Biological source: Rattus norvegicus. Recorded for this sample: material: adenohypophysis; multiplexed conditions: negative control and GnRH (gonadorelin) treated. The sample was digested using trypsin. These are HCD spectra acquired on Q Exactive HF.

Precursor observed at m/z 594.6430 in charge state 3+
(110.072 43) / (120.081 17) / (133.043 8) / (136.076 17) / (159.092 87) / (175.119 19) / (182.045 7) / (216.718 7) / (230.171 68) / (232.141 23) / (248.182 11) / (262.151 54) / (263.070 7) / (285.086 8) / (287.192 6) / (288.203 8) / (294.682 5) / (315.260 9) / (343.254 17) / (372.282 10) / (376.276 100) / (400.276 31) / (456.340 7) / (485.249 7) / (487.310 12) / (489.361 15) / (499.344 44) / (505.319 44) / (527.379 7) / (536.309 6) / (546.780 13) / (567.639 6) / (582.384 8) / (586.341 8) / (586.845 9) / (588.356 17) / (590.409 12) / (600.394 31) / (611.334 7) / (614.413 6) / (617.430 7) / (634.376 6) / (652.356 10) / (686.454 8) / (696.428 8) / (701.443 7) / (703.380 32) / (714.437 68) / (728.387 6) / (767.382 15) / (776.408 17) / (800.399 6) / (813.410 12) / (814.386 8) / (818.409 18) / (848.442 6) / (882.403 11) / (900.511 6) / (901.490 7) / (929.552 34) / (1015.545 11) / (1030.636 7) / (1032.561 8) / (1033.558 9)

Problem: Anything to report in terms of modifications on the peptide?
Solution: Yep: a TMT 6/10/11-plex tag on the N-terminus, oxidation on M9 and a TMT 6/10/11-plex tag on K11.

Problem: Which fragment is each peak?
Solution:
- y1+ +K[+229.1629], 376.276
- y2+ +E, 505.319
- y3+ +M[+15.9949], 652.356
- y4+ +D, 767.382
- y5+ +D, 882.403
- b1+ +[+229.1629]-G, 287.192
- b2+ +I, 400.276
- b3+ +V, 499.344
- b4+ +T, 600.394
- b5+ +N, 714.437
- b6+ +W, 900.511
- b7+ +D, 1015.545
- y2-H2O+, 487.310
- y3-CH4SO+, 588.356
- y4-CH4SO+, 703.380
- y5-CH4SO+, 818.409
- b4-H2O+, 582.384
- b5-H2O+, 696.428
- a2+, 372.282
- internal DM[+15.9949], 263.070
- imm. W, 159.092
- cleaved tag, 230.171

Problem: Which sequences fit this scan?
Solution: {"[+229.1629]-GIVTNWDDM[+15.9949]EK[+229.1629]": 0.99}

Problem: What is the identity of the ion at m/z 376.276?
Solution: m/z: 376.276 | Ion: y1+ | Description: the last residue (K), charge 1+

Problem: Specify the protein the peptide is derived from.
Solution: Actin, cytoplasmic 2 (Actg1, P63259), residues 74 to 84 (not unique: other genes encoding it, 4).

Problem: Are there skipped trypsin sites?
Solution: There are none.

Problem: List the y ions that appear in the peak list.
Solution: y1, y2, y3, y4 and y5.